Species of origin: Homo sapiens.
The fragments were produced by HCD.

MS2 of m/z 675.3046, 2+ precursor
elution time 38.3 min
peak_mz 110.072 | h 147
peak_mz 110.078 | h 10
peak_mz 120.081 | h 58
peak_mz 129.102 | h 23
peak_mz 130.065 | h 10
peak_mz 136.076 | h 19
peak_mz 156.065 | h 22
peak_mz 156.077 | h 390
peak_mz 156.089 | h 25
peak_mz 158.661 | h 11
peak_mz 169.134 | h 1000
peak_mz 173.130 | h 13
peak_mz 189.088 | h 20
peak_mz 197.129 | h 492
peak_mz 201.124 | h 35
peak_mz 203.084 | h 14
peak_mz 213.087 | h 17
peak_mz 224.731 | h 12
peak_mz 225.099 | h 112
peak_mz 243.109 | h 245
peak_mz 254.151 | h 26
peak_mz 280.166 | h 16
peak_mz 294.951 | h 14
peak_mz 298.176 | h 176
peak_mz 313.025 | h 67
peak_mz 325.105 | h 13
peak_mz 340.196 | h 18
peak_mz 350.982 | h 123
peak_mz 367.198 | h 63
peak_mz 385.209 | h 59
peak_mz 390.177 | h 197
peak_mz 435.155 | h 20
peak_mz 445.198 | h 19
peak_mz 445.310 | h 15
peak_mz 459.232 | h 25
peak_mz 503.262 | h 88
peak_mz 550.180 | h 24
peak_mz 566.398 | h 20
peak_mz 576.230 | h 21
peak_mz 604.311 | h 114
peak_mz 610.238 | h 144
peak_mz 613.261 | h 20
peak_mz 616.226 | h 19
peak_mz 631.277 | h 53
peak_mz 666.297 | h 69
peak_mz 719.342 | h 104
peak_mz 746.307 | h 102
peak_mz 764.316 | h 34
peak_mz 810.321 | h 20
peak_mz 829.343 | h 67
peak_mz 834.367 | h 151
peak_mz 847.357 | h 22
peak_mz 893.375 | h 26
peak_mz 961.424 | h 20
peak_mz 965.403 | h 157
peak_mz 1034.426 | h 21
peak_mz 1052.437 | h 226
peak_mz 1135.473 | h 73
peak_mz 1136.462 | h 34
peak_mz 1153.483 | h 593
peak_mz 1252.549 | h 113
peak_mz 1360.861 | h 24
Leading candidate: PVTSMN[+0.9840]DTLFSH
Posterior probability: 0.99
Lower-ranked matches: nothing close
Share of listed intensity explained: 86% | From protein: Dystrobrevin alpha (DTNA, Q9Y4J8) | Residues: 341-352 | Protein's organism: Homo sapiens
Ion assignments: 156.077 = y1, 243.109 = y2, 390.177 = y3, 503.262 = y4, 604.311 = y5, 719.342 = y6, 834.367 = y7, 965.403 = y8, 1052.437 = y9, 1153.483 = y10, 1252.549 = y11, 197.129 = b2, 298.176 = b3, 385.209 = b4, 631.277 = b6, 746.307 = b7, 847.357 = b8, 225.099 = y2-H2O, 1034.426 = y9-H2O, 1135.473 = y10-H2O, 1136.462 = y10-NH3, 280.166 = b3-H2O, 367.198 = b4-H2O, 613.261 = b6-H2O, 829.343 = b8-H2O, 169.134 = a2, 666.297 = prec-H2O++, 173.130 = internal VT-CO, 189.088 = internal TS, 201.124 = internal VT, 435.155 = internal TSMN[+0.9840], 110.072 = imm H, 120.081 = imm F